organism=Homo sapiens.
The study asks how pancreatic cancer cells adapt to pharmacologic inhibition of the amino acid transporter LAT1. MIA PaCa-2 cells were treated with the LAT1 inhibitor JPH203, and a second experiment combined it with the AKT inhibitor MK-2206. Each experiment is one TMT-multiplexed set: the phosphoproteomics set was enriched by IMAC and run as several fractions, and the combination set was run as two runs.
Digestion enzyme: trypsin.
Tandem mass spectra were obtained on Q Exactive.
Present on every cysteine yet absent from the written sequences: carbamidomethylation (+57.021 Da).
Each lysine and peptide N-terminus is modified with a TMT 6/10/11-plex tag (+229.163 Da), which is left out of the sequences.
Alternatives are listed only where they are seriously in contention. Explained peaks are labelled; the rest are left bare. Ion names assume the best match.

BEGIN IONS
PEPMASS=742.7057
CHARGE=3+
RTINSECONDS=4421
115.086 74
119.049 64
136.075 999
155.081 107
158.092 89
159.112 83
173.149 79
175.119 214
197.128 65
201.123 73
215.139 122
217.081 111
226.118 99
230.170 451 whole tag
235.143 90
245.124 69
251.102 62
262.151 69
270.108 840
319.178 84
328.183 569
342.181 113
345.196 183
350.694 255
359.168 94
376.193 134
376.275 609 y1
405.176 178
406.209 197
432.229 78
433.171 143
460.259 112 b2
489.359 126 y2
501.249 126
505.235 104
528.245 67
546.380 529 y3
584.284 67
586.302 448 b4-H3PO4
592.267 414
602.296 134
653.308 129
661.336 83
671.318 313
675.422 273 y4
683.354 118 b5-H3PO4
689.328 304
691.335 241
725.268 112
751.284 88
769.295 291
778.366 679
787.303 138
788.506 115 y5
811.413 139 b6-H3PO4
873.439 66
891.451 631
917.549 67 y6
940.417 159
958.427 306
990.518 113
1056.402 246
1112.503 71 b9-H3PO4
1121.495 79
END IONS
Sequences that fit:
  TEGS(ph)PQEDGVELEGLK - 99%
PTMs: phosphorylation on S4; Theoretical neutral mass: 2225.0870 Da; Error: +3.7 ppm; Bond coverage: 7 of 15; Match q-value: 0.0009; Protein: DNA topoisomerase 2-alpha (TOP2A, P11388); Location: 1244-1259; Species: Homo sapiens; Observed mass: 2225.095 Da; Specificity: one end was not made by the enzyme; Order taken from the database: T1-E2, G3-V10